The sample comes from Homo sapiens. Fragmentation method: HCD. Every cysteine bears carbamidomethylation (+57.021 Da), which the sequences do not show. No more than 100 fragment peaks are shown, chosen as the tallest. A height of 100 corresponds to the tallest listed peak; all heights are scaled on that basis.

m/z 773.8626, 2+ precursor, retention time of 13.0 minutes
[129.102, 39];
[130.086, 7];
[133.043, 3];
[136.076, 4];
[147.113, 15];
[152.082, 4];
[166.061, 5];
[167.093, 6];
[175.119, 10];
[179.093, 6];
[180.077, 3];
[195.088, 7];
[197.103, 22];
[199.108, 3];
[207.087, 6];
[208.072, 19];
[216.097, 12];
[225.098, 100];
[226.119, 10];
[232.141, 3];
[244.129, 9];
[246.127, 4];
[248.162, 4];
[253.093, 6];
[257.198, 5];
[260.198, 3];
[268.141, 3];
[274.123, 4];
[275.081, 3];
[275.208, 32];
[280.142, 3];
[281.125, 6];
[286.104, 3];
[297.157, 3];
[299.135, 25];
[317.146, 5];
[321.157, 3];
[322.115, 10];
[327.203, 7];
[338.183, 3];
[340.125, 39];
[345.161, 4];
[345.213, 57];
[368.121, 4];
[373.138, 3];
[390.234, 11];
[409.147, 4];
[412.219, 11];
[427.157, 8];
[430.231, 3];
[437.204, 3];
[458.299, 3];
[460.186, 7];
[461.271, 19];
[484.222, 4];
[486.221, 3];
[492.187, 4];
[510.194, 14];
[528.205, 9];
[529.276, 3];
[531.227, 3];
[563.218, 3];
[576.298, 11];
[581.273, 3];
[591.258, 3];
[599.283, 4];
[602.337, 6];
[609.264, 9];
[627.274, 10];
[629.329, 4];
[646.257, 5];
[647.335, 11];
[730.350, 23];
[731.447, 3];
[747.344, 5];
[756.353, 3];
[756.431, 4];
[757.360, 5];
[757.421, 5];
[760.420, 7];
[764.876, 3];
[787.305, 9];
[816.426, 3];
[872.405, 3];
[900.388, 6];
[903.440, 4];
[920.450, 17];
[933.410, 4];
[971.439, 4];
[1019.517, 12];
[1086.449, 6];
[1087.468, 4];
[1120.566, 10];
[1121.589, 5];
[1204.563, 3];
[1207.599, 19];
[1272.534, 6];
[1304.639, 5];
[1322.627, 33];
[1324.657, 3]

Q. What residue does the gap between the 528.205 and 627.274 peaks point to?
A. Peak-to-peak difference 99.069; matches valine (V), residue mass 99.068.

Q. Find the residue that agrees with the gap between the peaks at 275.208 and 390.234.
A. Measured gap 115.026 versus residue mass 115.027: a match to aspartate (D).

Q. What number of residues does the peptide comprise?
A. Its length is 14 residues.

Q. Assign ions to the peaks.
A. y1-H2O at 129.102; y1-NH3 at 130.086; C(cam) immonium at 133.043; y1 at 147.113; a2 at 197.103; b2-H2O at 207.087; b2 at 225.098; internal-DK at 244.129; internal-CL-CO at 246.127; internal-HD at 253.093; y2-H2O at 257.198; internal-CL at 274.123; y2 at 275.208; b3-H2O at 322.115; b3 at 340.125; internal-CLA at 345.161; internal-ADAD at 373.138; y3 at 390.234; b4-H2O at 409.147; b4 at 427.157; internal-CLAD at 460.186; y4 at 461.271; b9++ at 486.221; b5-H2O at 510.194; b5 at 528.205; y5 at 576.298; a6 at 599.283; b6-H2O at 609.264; b6 at 627.274; y6-H2O at 629.329; y6 at 647.335; y13++ at 730.350; y7 at 760.420; b7 at 787.305; b8 at 900.388; y8 at 920.450; y9 at 1019.517; b10 at 1086.449; y10 at 1120.566; y11 at 1207.599; y12 at 1322.627

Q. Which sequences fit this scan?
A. SHDSTVCLADADKK (prob. 0.99)

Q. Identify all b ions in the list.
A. b2, b3, b4, b5, b6, b7, b8, b9 and b10.

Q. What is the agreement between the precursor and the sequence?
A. The m/z calculates to 773.8619, so the error is +0.9 ppm.